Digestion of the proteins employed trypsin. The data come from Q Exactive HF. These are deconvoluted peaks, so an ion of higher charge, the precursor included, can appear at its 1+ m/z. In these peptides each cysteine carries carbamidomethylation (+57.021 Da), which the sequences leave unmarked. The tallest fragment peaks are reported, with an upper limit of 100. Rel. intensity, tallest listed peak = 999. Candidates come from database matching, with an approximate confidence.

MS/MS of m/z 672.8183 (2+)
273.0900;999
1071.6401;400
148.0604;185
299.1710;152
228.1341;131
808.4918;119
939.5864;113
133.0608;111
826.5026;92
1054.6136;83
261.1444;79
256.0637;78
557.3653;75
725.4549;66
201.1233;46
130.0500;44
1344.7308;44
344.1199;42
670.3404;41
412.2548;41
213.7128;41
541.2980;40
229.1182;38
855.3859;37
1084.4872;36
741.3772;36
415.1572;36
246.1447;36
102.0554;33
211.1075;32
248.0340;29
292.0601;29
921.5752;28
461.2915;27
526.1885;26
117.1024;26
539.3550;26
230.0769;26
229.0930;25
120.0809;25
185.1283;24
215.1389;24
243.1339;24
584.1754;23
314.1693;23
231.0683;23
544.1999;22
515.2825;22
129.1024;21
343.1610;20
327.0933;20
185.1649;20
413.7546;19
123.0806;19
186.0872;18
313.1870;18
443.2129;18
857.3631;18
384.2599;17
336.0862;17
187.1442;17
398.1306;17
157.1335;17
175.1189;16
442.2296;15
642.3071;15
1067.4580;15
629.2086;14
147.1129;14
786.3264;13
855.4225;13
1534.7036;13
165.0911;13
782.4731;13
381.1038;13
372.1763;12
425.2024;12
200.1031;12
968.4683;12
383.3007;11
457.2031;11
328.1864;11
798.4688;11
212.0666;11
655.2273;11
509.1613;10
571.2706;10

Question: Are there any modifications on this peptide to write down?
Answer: Nope.

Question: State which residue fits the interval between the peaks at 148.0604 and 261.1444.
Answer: Observed 113.0840, residue mass 113.0841, matched to leucine or isoleucine (L/I).

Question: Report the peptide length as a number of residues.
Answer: The peptide is 12 residues long.

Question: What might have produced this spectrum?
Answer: VQALEEANNDLE
Match confidence: 99%

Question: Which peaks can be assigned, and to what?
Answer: 148.06 y1; 261.14 y2; 228.13 b2; 299.17 b3; 412.25 b4; 541.30 b5; 670.34 b6; 741.38 b7; 855.42 b8; 1084.49 b10; 130.05 y1-H2O; 243.13 y2-H2O; 786.33 y7-H2O; 211.11 b2-NH3; 1067.46 b10-NH3; 384.26 a4; 313.19 internal QAL; 314.17 internal ALE; 343.16 internal NDL; 344.12 internal NND; 372.18 internal LEE; 415.16 internal ANND; 442.23 internal QALE; 443.21 internal ALEE; 457.20 internal NNDL; 102.06 immonium E

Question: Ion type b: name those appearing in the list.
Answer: b2, b3, b4, b5, b6, b7, b8 and b10.

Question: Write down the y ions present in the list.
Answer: y1 and y2.

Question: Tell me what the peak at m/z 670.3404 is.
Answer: The ion b6 accounts for m/z 670.3404: the first 6 residues (VQALEE), charge 1+.